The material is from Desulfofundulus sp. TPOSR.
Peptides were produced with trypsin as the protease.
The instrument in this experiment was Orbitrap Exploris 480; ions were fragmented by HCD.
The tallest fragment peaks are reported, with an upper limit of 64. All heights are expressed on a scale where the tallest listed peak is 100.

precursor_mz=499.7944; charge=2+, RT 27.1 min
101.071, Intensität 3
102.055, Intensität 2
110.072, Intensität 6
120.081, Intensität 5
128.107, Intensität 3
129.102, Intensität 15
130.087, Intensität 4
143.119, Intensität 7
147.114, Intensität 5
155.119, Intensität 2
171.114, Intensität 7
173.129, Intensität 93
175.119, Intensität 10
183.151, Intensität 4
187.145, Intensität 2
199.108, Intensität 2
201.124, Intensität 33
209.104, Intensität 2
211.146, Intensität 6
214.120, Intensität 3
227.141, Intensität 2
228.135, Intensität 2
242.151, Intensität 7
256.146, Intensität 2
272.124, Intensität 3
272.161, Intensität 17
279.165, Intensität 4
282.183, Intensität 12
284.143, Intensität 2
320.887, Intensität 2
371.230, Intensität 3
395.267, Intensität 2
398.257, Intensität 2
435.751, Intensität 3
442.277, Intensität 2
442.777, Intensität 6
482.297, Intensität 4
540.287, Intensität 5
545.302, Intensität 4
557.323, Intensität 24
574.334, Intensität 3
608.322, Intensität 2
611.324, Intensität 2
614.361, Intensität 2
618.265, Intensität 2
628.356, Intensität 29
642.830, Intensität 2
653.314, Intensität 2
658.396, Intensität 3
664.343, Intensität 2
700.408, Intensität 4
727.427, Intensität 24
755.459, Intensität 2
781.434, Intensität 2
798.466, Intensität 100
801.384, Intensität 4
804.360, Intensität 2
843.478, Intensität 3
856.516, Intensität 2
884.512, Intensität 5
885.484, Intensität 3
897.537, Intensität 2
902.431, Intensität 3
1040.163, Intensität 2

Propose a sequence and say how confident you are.
TVAVAPWVR
Match confidence: very high

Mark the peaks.
175.119,y1
557.323,y4
279.165,y4(2+)
628.356,y5
727.427,y6
798.466,y7
897.537,y8
201.124,b2
272.161,b3
371.230,b4
540.287,y4-17
611.324,y5-17
781.434,y7-17
173.129,a2
143.119,internal VA-28
171.114,internal VA
242.151,internal AVA
256.146,internal PW-28
284.143,internal PW

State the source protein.
Predicted metal-binding protein (SAMN02745219_03347, A0A1M6M6S2, Desulfofundulus thermosubterraneus), residues 41 to 49.